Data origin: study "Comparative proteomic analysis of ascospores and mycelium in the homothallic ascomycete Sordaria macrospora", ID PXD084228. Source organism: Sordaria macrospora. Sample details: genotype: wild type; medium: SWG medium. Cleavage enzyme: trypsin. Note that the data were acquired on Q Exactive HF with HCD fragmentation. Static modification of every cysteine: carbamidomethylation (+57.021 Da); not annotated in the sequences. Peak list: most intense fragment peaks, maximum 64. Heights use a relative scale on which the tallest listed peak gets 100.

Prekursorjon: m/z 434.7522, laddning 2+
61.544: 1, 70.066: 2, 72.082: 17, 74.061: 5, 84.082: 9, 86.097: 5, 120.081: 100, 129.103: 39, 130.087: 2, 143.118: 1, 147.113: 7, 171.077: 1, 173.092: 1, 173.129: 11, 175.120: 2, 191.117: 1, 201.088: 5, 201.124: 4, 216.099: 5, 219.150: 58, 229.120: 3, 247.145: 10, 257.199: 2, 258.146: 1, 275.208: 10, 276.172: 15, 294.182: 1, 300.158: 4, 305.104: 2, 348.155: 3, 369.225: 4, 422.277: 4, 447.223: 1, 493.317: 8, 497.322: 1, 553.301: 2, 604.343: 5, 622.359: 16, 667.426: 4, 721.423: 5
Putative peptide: FVEAFKK (confidence 99%)
Calculated mass: 867.4854 Da
Matched intensity: 87%
Backbone bonds with an ion: 6 of 6
From protein: Aldehyde dehydrogenase (SMACR_08869, A0A8S8ZEQ2)
Organism: Sordaria macrospora
Observed mass: 867.490 Da
Residues the ladder does not order: none
Identified fragments: 72.08 [imm. V]; 84.08 [imm. K-NH3]; 120.08 [imm. F]; 129.10 [y1-H2O]; 130.09 [y1-NH3]; 147.11 [y1]; 173.09 [int(EA-CO)]; 201.09 [int(EA)]; 201.12 [int(VE-CO)]; 219.15 [a2]; 229.12 [int(VE)]; 247.15 [b2]; 257.20 [y2-H2O]; 275.21 [y2]; 276.17 [int(FK)]; 300.16 [int(VEA)]; 348.16 [int(EAF)]; 422.28 [y3]; 447.22 [b4]; 493.32 [y4]; 604.34 [y5-H2O]; 622.36 [y5]; 721.42 [y6]